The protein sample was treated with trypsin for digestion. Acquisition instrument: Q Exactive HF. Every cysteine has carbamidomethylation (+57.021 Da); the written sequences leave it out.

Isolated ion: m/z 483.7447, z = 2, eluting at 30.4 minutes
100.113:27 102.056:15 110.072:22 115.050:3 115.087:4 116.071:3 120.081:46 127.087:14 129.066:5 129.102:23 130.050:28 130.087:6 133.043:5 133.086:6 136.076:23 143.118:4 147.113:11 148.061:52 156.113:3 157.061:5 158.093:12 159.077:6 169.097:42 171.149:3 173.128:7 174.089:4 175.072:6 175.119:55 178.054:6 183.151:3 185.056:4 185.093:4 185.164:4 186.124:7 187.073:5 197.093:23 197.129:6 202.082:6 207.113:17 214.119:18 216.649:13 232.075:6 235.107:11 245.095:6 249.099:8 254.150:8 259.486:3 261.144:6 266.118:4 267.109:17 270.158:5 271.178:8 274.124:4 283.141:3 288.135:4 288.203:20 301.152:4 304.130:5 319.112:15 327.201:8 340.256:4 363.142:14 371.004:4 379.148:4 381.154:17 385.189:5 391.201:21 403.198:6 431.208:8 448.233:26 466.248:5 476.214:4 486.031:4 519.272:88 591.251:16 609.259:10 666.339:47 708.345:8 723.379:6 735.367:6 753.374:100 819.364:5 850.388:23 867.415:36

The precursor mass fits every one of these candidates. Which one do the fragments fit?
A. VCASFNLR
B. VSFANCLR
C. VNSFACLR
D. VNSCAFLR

Answer: C
b and y ions that find a matching peak: 3 for A, 4 for B, 9 for C and 7 for D.

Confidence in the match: firm
Peak assignments: 175.119 [y(1)], 288.203 [y(2)], 448.233 [y(3)], 519.272 [y(4)], 666.339 [y(5)], 753.374 [y(6)], 867.415 [y(7)], 214.119 [b(2)], 301.152 [b(3)], 158.093 [y(1)-NH3], 271.178 [y(2)-NH3], 431.208 [y(3)-NH3], 735.367 [y(6)-H2O], 850.388 [y(7)-NH3], 197.093 [b(2)-NH3], 283.141 [b(3)-H2O], 186.124 [a(2)], 174.089 [NS-CO internal], 202.082 [NS internal], 207.113 [SF-CO internal], 232.075 [AC internal], 235.107 [SF internal], 274.124 [CL internal], 120.081 [F immonium], 133.043 [C(cam) immonium]